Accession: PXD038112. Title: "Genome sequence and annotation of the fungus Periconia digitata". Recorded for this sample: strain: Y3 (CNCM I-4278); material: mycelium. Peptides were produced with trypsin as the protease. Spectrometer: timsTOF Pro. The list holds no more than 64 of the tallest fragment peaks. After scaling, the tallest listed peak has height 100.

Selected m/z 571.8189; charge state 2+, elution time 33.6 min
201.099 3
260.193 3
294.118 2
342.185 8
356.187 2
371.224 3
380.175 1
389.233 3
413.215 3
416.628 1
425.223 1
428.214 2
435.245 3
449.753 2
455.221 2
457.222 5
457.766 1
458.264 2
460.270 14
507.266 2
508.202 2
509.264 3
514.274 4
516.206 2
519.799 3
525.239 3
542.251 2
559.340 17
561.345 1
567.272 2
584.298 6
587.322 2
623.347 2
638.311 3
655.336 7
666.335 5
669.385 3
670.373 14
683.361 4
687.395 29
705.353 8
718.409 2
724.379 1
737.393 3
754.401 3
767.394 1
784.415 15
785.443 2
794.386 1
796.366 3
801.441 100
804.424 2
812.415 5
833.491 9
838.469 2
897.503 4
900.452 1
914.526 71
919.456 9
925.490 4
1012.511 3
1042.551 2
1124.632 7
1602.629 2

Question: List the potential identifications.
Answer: DLLNQVAELK (99%)

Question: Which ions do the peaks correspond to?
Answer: 260.193 y2, 356.187 internal LNQ, 371.224 y3-H2O, 389.233 y3, 457.766 y8²⁺, 460.270 y4, 559.340 y5, 567.272 b5-NH3, 584.298 b5, 666.335 b6-NH3, 669.385 y6-H2O, 670.373 y6-NH3, 683.361 b6, 687.395 y6, 754.401 b7, 784.415 y7-NH3, 801.441 y7, 897.503 y8-NH3, 914.526 y8